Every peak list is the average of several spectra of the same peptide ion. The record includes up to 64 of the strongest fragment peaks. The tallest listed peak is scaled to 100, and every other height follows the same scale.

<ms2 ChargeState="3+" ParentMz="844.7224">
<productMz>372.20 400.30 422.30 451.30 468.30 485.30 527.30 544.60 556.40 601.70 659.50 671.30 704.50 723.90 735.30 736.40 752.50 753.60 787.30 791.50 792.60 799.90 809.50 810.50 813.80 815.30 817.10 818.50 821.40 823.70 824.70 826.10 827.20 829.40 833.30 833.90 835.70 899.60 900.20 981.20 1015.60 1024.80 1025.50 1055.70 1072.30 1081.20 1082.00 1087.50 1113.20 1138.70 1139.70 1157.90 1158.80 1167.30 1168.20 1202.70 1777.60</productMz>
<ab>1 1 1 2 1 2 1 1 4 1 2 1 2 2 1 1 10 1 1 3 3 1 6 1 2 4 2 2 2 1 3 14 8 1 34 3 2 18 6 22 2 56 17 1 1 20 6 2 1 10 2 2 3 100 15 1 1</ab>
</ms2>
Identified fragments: {"556.40": "y5", "723.90": "y13^2", "752.50": "y14^2 +G", "826.10": "y15^2 +F", "899.60": "y16^2 +F", "981.20": "y17^2 +Y", "1024.80": "y18^2 +S", "1081.20": "y19^2 +I", "1138.70": "y20^2 +D", "1167.30": "y21^2 +G", "821.40": "y22^3 +Q"}
Best match: AQGDISYFFGEDDSSLEDGVKPR
Reliability: high, 99%
Mods: none; Elemental formula: C110H162N28O41; Matched intensity: 63%; Bond coverage: 11 of 22; Protein match: FACT complex subunit spt16 (spt16, O94267); Protein positions: 431-453

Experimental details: Organism of origin: Schizosaccharomyces pombe. Fragmentation: CID. Fragments were measured at unit resolution, so match them within 0.5 m/z.